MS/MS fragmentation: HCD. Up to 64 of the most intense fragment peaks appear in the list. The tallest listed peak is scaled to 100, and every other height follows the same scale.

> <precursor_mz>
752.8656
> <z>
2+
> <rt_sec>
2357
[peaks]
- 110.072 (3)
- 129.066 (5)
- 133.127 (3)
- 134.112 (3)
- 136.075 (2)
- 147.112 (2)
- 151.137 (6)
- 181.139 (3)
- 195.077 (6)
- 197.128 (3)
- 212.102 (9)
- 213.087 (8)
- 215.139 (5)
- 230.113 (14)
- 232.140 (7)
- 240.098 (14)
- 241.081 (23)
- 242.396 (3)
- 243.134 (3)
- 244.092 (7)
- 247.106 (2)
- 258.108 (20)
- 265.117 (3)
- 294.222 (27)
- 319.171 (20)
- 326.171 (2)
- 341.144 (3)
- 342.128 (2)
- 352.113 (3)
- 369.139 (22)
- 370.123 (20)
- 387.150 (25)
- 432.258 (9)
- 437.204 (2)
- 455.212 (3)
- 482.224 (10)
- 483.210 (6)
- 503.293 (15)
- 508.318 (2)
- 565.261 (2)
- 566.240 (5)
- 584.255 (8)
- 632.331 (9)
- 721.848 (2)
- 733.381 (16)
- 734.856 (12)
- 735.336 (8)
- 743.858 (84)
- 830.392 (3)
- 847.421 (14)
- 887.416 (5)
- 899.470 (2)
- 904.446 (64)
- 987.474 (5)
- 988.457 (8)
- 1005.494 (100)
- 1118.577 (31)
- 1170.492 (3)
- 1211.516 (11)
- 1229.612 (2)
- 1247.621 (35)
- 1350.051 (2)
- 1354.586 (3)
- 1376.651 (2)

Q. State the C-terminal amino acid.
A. It is arginine (R).

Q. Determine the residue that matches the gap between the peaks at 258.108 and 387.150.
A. Gap: 129.042 | Match: glutamate (E) | Residue mass: 129.043

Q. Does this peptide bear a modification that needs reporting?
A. No, none.

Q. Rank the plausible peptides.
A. QEEITGNTEALSGR
Certainty: confident

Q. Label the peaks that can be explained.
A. internal-IT-H2O = 197.128; internal-IT = 215.139; a2 = 230.113; y2 = 232.140; b2-H2O = 240.098; b2-NH3 = 241.081; internal-EI = 243.134; b2 = 258.108; y3 = 319.171; b3-H2O = 369.139; b3-NH3 = 370.123; b3 = 387.150; y4 = 432.258; b4-H2O = 482.224; b4-NH3 = 483.210; y5 = 503.293; b5-NH3 = 584.255; y6 = 632.331; y7 = 733.381; parent-H2O++ = 743.858; y8-NH3 = 830.392; y8 = 847.421; y9-NH3 = 887.416; y9 = 904.446; y10 = 1005.494; y11 = 1118.577; y12-H2O = 1229.612; y12 = 1247.621; y13 = 1376.651

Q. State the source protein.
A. Alpha-parvin (PARVA, Q9NVD7), residues 231 to 244.